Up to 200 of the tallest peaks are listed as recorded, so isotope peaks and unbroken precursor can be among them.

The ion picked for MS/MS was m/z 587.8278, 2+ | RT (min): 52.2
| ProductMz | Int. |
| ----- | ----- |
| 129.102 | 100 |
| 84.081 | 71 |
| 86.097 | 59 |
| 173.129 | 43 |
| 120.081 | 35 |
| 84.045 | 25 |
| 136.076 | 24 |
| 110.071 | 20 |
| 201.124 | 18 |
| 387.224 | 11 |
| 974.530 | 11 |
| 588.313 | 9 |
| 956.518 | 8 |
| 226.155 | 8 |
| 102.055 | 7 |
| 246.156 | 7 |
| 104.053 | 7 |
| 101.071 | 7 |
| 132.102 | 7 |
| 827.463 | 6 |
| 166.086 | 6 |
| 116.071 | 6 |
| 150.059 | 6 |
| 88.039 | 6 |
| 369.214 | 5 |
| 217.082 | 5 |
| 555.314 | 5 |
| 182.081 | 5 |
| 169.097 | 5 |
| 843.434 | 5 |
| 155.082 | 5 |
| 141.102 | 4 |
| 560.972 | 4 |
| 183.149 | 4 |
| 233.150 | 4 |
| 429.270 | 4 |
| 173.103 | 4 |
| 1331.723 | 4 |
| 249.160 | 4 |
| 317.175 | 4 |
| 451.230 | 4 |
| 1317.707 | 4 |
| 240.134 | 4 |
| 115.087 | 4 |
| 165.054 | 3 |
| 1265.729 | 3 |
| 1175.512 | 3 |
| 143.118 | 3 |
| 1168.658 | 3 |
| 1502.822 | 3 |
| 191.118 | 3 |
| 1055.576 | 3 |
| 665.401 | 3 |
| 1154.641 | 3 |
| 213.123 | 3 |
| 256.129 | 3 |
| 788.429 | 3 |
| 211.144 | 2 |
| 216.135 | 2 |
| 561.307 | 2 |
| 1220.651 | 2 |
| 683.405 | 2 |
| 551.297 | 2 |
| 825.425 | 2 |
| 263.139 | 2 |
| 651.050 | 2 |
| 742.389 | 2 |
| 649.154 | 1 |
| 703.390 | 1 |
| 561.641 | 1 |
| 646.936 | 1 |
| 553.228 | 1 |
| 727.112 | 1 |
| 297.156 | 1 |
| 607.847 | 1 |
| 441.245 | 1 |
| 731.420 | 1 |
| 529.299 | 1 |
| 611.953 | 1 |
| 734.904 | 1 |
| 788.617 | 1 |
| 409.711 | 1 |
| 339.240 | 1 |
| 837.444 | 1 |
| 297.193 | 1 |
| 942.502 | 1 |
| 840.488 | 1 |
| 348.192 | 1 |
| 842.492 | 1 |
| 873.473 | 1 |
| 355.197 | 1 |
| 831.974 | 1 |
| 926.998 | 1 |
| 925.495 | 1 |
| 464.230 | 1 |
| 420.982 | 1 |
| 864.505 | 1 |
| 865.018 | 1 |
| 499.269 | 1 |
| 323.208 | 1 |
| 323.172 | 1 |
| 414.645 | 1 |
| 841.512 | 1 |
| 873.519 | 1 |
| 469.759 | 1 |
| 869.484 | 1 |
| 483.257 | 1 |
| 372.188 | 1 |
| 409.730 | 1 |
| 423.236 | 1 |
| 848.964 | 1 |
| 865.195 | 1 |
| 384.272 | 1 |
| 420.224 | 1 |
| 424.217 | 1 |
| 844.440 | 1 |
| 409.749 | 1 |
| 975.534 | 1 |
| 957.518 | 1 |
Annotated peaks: 132.102 y1, 233.150 y2, 387.224 y4, 555.314 y6, 683.405 y7, 827.463 y9, 974.530 y10, 201.124 b2, 348.192 b3, 788.429 b8, 942.502 b10, 369.214 y4-H2O, 665.401 y7-H2O, 956.518 y10-H2O, 173.129 a2, 256.129 internal-PGT, 297.193 internal-KPA, 323.172 internal-PAPG, 420.224 internal-FGSK, 424.217 internal-PAPGT, 84.081 imm K-NH3, 86.097 imm L/I, 120.081 imm F, 957.518 y10-H2O iso1, 975.534 y10 iso1
Best candidate: SIFGSKPAPGTL 0.99
Modified residues: none | Molecular formula: C54H87N13O16 | From protein: Nuclear pore complex protein Nup98-Nup96 (NUP98, P52948) | Protein's organism: Homo sapiens | Measured neutral mass: 1173.641 Da | Order not shown by the fragments: S1-I2, G4-S5, P7-A8, P9-G10

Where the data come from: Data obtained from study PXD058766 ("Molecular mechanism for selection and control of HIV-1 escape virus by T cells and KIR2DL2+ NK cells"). Organisms in this study: Homo sapiens and Human immunodeficiency virus 1. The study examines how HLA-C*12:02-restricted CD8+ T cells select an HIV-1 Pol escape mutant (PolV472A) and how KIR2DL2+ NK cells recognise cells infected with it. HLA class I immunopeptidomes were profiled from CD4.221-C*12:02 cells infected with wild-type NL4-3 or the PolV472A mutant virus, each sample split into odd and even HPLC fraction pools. Conditions of this sample: strain: CD4.221-C*12:02; material: B lymphoblastoid cells; treatment: HIV-1 NL4-3 PolV472A infection; genotype: virus Pol V472A mutant; time: 3 days post infection; extract: HLA class I peptides (W6/32 immunoprecipitation); fraction: even fraction pool. Protease treatment was omitted before the peptides were measured. Spectra from Q Exactive HF.